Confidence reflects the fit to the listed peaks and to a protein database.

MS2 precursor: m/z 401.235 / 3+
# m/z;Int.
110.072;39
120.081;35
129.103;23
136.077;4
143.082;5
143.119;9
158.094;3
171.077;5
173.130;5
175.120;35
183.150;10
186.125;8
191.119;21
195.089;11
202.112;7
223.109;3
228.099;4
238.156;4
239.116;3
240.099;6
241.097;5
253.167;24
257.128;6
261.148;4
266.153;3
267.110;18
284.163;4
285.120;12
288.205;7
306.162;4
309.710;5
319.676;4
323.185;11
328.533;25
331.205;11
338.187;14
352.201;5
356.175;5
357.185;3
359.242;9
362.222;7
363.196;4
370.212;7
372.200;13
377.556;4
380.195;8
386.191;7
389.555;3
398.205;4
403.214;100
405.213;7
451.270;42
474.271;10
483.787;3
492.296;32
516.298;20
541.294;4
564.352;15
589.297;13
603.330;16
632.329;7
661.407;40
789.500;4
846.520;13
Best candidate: AFHGKPILYR
Match confidence: firm, 99%
Other possibilities: none in contention
PTMs: none | Monoisotopic mass: 1200.6768 Da | Explained intensity: 47% | Backbone bonds with an ion: 9 of 9 | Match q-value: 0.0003 | Source protein: Phosphoenolpyruvate synthase (C3Y92_12885, A0A4P6HLI7) | Residues: 856-865 | Precursor neutral mass: 1200.683 Da | Stretches of unproven order: none
Fragment annotation:
Imm-H	110.072
Imm-F	120.081
Imm-Y	136.077
y1-NH3	158.094
y1	175.120
int GK	186.125
a2	191.119
int HG	195.089
b6 2+	319.676
int HGK	323.185
y8 3+	328.533
y5 2+	331.205
y2	338.187
b3	356.175
y9 3+	377.556
y3	451.270
y8-NH3 2+	483.787
y8 2+	492.296
b5	541.294
y4	564.352
y5	661.407
y6	789.500
y7	846.520

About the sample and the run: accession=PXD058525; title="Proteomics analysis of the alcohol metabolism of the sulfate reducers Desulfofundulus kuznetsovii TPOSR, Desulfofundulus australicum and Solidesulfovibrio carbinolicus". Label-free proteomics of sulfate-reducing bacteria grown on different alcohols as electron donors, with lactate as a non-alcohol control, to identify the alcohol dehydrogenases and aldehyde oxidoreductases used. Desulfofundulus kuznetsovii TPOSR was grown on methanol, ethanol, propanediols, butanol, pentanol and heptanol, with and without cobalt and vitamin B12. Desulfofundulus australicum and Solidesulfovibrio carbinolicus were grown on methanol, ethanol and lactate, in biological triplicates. Conditions of this sample: material: cells; genotype: wild type; treatment: electron donor: ethanol; dose: 20 mM; medium: sulfate basal medium with cobalt and vitamin B12; time: mid-exponential phase. Proteins were digested with trypsin. Peptides were fragmented with HCD and the spectra were recorded on Orbitrap Exploris 480.